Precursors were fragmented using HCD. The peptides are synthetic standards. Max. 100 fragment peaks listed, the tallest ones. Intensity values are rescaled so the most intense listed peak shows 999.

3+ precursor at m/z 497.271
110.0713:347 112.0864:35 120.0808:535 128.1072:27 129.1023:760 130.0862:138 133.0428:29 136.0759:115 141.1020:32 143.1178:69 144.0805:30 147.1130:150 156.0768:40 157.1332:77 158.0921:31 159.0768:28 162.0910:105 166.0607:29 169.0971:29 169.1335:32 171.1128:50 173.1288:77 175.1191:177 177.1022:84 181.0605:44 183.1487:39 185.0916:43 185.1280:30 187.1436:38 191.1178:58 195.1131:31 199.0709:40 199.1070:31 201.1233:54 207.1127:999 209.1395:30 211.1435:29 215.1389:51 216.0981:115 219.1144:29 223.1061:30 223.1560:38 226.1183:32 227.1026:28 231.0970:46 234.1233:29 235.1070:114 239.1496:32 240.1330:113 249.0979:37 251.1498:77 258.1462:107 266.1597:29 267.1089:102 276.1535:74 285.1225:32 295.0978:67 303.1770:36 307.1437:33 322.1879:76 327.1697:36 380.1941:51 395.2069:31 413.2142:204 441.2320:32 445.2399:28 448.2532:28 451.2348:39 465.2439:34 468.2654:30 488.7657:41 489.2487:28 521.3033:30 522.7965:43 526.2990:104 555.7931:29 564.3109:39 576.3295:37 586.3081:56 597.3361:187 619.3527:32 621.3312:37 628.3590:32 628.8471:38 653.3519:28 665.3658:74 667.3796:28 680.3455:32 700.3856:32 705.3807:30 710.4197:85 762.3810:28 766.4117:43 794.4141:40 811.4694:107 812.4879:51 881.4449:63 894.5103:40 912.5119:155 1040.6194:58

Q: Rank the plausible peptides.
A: SFSQKTTLALHEK
Probability correct: 99%

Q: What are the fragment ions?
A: 110.0713 [Imm-H], 120.0808 [Imm-F], 129.1023 [y1-H2O], 130.0862 [y1-NH3], 147.1130 [y1], 157.1332 [internal LA-CO], 185.1280 [internal LA], 187.1436 [internal TL-CO], 207.1127 [y3++], 215.1389 [internal TL], 216.0981 [internal SQ], 223.1560 [internal LH-CO], 235.1070 [b2], 249.0979 [internal HE-H2O], 251.1498 [internal LH], 258.1462 [y2-H2O], 267.1089 [internal HE], 276.1535 [y2], 322.1879 [internal ALH], 380.1941 [internal LHE], 395.2069 [y3-H2O], 413.2142 [y3], 445.2399 [internal SQKT], 448.2532 [y8-NH3++], 468.2654 [y12+++], 526.2990 [y4], 576.3295 [y10-NH3++], 597.3361 [y5], 619.3527 [y11-H2O++], 628.3590 [y11++], 710.4197 [y6], 762.3810 [b7-H2O], 811.4694 [y7], 894.5103 [y8-H2O], 912.5119 [y8], 1040.6194 [y9]